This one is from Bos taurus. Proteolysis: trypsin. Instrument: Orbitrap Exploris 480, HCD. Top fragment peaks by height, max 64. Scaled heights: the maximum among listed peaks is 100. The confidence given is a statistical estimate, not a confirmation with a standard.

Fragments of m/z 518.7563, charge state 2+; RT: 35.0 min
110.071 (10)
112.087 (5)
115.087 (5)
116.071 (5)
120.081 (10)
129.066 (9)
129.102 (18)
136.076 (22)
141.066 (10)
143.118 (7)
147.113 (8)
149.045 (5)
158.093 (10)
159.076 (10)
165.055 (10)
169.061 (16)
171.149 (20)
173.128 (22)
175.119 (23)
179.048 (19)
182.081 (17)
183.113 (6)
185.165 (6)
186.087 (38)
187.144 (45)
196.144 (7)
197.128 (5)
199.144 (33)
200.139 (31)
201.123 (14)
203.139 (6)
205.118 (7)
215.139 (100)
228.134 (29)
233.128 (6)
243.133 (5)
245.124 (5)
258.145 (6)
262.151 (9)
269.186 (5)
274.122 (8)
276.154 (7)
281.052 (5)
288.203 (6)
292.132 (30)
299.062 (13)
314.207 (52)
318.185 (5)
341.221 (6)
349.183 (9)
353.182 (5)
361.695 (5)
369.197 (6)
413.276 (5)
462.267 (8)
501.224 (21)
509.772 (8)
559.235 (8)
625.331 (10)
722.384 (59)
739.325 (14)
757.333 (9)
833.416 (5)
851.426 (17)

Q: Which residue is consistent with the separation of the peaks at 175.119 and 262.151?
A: Observed 87.032, residue mass 87.032, matched to serine (S).

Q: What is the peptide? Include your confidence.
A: GQEPYLSSR (confidence 99%)

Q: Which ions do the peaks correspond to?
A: 112.087 = imm. R-17, 136.076 = imm. Y, 158.093 = a2, 169.061 = b2-17, 175.119 = y1, 186.087 = b2, 245.124 = y2-17, 262.151 = y2, 349.183 = y3, 353.182 = y6-17^2, 361.695 = y6^2, 462.267 = y4, 625.331 = y5, 722.384 = y6, 833.416 = y7-18, 851.426 = y7

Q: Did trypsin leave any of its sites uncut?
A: No missed cleavages.